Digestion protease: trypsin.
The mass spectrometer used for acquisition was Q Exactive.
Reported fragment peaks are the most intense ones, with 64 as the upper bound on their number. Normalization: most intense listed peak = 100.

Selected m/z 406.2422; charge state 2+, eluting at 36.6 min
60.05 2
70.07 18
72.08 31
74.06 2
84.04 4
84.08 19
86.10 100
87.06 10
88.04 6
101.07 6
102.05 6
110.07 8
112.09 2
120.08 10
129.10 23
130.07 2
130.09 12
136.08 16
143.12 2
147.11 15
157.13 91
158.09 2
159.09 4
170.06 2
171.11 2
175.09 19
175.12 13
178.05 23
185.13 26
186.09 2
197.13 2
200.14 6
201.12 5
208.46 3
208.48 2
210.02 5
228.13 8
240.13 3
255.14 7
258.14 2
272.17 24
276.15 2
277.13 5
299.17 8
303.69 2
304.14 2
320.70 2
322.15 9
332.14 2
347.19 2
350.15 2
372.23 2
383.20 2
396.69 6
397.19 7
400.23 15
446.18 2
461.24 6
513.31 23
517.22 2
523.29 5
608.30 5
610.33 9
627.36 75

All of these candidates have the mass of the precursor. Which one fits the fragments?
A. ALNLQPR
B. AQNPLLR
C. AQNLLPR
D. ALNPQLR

A. The number of matched b and y ions is 7 for A, 1 for B, 2 for C and 5 for D.

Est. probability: 99%
Annotation:
70.07 → imm(P)
84.04 → imm(Q-NH3)
86.10 → imm(L/I)
87.06 → imm(N)
101.07 → imm(Q)
112.09 → imm(R-NH3)
157.13 → a(2)
158.09 → y(1)-NH3
175.12 → y(1)
185.13 → b(2)
200.14 → int LN-CO
228.13 → int LN
255.14 → y(2)-NH3
272.17 → y(2)
299.17 → b(3)
383.20 → y(3)-NH3
400.23 → y(3)
513.31 → y(4)
610.33 → y(5)-NH3
627.36 → y(5)